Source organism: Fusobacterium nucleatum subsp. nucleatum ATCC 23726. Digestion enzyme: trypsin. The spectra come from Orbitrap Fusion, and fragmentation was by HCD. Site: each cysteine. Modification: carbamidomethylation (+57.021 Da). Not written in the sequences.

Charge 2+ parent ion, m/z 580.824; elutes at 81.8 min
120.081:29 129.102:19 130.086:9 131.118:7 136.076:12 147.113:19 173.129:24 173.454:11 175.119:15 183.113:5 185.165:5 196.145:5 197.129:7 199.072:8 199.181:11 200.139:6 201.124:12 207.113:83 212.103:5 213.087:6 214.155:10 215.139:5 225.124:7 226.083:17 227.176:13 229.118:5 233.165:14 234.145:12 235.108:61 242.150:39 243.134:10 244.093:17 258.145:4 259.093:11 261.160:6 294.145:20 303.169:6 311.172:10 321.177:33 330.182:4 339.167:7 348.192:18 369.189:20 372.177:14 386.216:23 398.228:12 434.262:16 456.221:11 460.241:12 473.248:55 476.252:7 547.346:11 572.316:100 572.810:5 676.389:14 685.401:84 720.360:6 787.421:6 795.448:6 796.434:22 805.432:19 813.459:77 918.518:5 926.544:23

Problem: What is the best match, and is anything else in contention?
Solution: {"SFIQIVSPNR": 0.99}

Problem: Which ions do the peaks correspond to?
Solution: 120.081 is immonium F | 175.119 is y_1 | 207.113 is a_2 | 212.103 is internal PN | 214.155 is internal IQ-CO | 233.165 is internal FI-CO | 235.108 is b_2 | 242.150 is internal IQ | 261.160 is internal FI | 330.182 is b_3-H2O | 348.192 is b_3 | 369.189 is y_3-NH3 | 386.216 is y_3 | 398.228 is y_7-H2O++ | 456.221 is y_4-NH3 | 473.248 is y_4 | 476.252 is b_4 | 572.316 is y_5 | 685.401 is y_6 | 795.448 is y_7-H2O | 796.434 is y_7-NH3 | 813.459 is y_7 | 926.544 is y_8
Further peaks fit a co-eluting peptide: ENIEEIISSK, 2+, precursor 581.30. Ions: 147.113 is y_1 | 234.145 is y_2 | 244.093 is b_2 | 321.177 is y_3 | 434.262 is y_4 | 547.346 is y_5 | 676.389 is y_6 | 805.432 is y_7 | 918.518 is y_8